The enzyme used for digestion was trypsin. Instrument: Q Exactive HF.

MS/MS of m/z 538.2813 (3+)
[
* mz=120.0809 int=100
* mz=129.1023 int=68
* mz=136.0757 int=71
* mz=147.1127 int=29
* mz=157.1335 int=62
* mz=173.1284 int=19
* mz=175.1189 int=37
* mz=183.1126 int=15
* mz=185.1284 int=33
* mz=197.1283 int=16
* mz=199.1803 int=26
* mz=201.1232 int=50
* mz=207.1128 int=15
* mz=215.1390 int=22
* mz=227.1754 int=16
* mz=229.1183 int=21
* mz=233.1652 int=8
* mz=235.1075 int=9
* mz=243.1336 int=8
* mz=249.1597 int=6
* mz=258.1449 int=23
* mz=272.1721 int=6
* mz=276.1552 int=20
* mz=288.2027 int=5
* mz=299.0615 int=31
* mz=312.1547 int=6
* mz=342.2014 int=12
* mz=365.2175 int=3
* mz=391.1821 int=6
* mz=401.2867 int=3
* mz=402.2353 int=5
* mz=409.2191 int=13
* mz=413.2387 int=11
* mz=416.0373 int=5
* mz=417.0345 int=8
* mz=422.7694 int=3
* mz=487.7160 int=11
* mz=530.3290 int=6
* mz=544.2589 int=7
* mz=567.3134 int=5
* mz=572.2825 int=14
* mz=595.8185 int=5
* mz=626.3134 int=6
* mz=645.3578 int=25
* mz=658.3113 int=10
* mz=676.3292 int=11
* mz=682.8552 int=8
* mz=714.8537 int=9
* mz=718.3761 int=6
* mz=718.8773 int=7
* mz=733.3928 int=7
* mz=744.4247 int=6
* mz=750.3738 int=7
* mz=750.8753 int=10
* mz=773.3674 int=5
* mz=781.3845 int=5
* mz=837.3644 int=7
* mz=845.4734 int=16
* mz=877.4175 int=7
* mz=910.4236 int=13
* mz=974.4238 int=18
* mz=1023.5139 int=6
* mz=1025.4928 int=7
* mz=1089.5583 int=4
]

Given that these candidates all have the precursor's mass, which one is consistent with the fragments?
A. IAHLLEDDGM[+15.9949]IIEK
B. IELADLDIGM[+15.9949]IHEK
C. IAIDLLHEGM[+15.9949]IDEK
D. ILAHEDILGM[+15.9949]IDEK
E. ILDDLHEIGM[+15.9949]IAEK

Choice C (IAIDLLHEGM[+15.9949]IDEK).

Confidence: 99%
Peak identities: 147.1127 [y1 +K], 276.1552 [y2 +E], 391.1821 [y3 +D], 837.3644 [y7], 974.4238 [y8 +H], 487.7160 [y8^2], 544.2589 [y9^2 +L], 658.3113 [y11^2 +DL], 714.8537 [y12^2 +I], 750.3738 [y13^2 +A], 185.1284 [b2 +IA], 413.2387 [b4 +ID], 129.1023 [y1-H2O], 258.1449 [y2-H2O], 773.3674 [y7-CH4SO], 910.4236 [y8-CH4SO], 1023.5139 [y9-CH4SO], 626.3134 [y11-CH4SO^2], 682.8552 [y12-CH4SO^2], 718.3761 [y13-CH4SO^2], 157.1335 [a2], 342.2014 [internal IDL], 718.8773 [y13-CH4SO^2 13C], 750.8753 [y13^2 13C]